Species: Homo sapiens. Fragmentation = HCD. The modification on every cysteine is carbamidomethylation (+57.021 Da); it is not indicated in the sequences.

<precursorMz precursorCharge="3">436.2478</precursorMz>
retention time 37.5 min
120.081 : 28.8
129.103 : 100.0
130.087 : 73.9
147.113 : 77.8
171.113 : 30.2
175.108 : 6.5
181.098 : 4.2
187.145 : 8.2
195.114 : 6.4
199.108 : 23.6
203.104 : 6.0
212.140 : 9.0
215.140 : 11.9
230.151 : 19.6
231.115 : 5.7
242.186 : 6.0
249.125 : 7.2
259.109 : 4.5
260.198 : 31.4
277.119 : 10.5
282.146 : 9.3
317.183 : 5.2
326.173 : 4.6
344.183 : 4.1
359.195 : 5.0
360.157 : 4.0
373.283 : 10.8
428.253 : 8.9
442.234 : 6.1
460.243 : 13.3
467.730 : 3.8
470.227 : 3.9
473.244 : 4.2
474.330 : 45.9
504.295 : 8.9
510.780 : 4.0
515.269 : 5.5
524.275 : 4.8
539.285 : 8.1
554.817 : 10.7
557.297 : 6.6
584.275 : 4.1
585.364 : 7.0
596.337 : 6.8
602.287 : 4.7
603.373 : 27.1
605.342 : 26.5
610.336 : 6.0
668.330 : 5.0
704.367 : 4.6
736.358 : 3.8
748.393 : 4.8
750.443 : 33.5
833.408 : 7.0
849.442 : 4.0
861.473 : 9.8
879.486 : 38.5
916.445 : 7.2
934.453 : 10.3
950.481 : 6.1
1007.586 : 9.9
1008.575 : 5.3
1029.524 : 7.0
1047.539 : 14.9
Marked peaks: [(147.113, "y1 +K"), (260.198, "y2 +I"), (373.283, "y3 +L"), (187.145, "y3++"), (474.330, "y4 +T"), (603.373, "y5 +E"), (750.443, "y6 +F"), (879.486, "y7 +E"), (1007.586, "y8 +K"), (504.295, "y8++"), (554.817, "y9++ +T"), (605.342, "y10++ +T"), (199.108, "b2 +PT"), (428.253, "b4 +TK"), (557.297, "b5 +E"), (704.367, "b6 +F"), (833.408, "b7 +E"), (934.453, "b8 +T"), (467.730, "b8++"), (1047.539, "b9 +L"), (524.275, "b9++"), (129.103, "y1-H2O"), (130.087, "y1-NH3"), (242.186, "y2-H2O"), (585.364, "y5-H2O"), (861.473, "y7-H2O"), (596.337, "y10-H2O++"), (181.098, "b2-H2O"), (282.146, "b3-H2O"), (539.285, "b5-H2O"), (916.445, "b8-H2O"), (1029.524, "b9-H2O"), (515.269, "b9-H2O++"), (171.113, "a2"), (175.108, "internal TT-CO"), (203.104, "internal TT"), (212.140, "internal TK-H2O"), (215.140, "internal TL"), (230.151, "internal TK"), (249.125, "internal EF-CO"), (259.109, "internal EF-H2O"), (277.119, "internal EF"), (326.173, "internal ETL-H2O"), (344.183, "internal ETL"), (359.195, "internal TKE"), (460.243, "internal TTKE"), (120.081, "F immonium")]
Interpretation: PTTKEFETLIK, probability 99%
Theoretical neutral mass: 1305.7180 Da
Bond coverage: 10 of 10
Taxon: Homo sapiens
Observed mass: 1305.722 Da
Stretches of unproven order: none